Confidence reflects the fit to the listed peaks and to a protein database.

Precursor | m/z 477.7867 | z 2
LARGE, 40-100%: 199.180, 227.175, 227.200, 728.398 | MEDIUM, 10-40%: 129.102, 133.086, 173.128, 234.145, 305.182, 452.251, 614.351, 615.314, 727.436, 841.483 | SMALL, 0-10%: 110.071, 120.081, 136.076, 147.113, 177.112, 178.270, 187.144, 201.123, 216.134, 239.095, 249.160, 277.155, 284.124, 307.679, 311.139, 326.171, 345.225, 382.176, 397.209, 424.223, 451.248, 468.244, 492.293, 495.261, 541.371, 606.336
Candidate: ILLFASYK
Match confidence: fairly high
Lower-ranked matches: ILLFAYSK (very low)
The peaks leave doubt about the order of one residue pair.
Modifications: none; Elemental formula: C48H75N9O11; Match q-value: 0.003; From protein: Pre-mRNA-processing-splicing factor 8 (Prpf8, Q99PV0); Organism: Mus musculus; Cleavage: one end was not made by the enzyme; Order not shown by the fragments: S6-Y7
Fragment assignments for the first candidate: 199.180 = a2, 728.398 = y6, 227.175 = b2, 615.314 = y5, 841.483 = y7, 129.102 = y1-H2O, 136.076 = immonium Y, 147.113 = y1, 120.081 = immonium F, 397.209 = y3, 468.244 = y4

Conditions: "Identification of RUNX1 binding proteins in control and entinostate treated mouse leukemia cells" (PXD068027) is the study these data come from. The sample comes from Mus musculus. Cleaved with trypsin. Instrument and fragmentation method: Orbitrap Fusion Lumos, HCD.